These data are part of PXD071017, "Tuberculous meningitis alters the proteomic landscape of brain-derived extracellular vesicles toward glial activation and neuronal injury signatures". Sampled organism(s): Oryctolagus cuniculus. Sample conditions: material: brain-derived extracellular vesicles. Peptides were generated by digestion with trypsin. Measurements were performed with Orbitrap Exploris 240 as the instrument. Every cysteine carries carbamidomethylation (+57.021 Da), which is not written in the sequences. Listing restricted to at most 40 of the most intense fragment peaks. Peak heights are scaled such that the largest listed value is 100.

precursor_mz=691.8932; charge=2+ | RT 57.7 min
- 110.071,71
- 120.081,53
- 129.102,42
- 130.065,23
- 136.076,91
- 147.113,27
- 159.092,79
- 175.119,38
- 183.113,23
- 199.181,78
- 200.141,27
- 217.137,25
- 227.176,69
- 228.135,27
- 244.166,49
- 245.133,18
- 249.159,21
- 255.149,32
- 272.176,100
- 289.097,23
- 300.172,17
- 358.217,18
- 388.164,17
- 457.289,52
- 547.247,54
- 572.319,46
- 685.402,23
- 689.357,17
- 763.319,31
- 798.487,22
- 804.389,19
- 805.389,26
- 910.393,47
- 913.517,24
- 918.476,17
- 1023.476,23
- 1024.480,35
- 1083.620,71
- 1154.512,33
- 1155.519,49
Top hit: WIGLDLIN[Deamidated]GKPR
Certainty: 99%
Formula: C64H103N17O17
Mass error: +0.0 ppm
Backbone bonds with an ion: 8 of 11
Stretches of unproven order: W1-I2, G3-L4, G9-K10
What each peak is:
- 175.119: y1
- 272.176: y2
- 457.289: y4
- 572.319: y5
- 685.402: y6
- 798.487: y7
- 913.517: y8
- 1083.620: y10
- 300.172: b2
- 255.149: y2-NH3
- 159.092: immonium W